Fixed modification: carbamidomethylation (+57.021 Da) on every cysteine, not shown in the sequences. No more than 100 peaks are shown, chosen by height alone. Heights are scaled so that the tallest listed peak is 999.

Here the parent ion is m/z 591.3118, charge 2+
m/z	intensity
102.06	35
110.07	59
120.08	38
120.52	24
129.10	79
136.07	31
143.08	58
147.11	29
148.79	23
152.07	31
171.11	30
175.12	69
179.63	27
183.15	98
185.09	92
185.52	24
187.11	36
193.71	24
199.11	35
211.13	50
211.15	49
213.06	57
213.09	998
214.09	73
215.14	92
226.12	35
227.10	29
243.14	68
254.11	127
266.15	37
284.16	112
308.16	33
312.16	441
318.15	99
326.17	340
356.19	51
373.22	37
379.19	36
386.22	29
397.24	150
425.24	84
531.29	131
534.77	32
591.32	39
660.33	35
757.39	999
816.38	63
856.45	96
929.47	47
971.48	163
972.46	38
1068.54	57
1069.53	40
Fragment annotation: 175.12 is y1; 373.22 is y3; 531.29 is y5; 266.15 is y5²⁺; 660.33 is y6; 757.39 is y7; 379.19 is y7²⁺; 856.45 is y8; 971.48 is y9; 1068.54 is y10; 534.77 is y10²⁺; 211.15 is b2; 326.17 is b3; 425.24 is b4; 356.19 is y3-NH3; 308.16 is b3-H2O; 183.15 is a2; 397.24 is a4; 171.11 is internal-TP-CO; 185.09 is internal-PD-CO; 199.11 is internal-TP; 213.09 is internal-PD; 227.10 is internal-PE; 312.16 is internal-PDV; 102.06 is imm(E); 214.09 is internal-PD isotope
Best match: IPDVPEGTPTR (prob. 0.99)
Elemental formula: C51H84N14O18; Theoretical neutral mass: 1180.6088 Da; Precursor error: +0.2 ppm; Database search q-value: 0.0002; From protein: 3-hydroxyacyl-CoA dehydrogenase (H16_A1526, Q0KBG3); Protein positions: 280-290; Organism: Cupriavidus necator; Observed mass: 1180.609 Da; Order not shown by the fragments: G7-T8, P9-T10

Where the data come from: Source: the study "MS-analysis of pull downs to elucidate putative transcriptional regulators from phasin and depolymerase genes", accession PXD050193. The sample is from Cupriavidus necator H16. The sample: strain: Re2058/pCB113 (derived from H16); material: promoter pull-down eluate from crude protein extract; medium: mineral salts medium with canola oil and urea; treatment: promoter DNA pull-down. For digestion, trypsin was used. The spectra were recorded on Q Exactive HF. Fragment m/z values are singly charged equivalents where a charge could be assigned, and as recorded otherwise.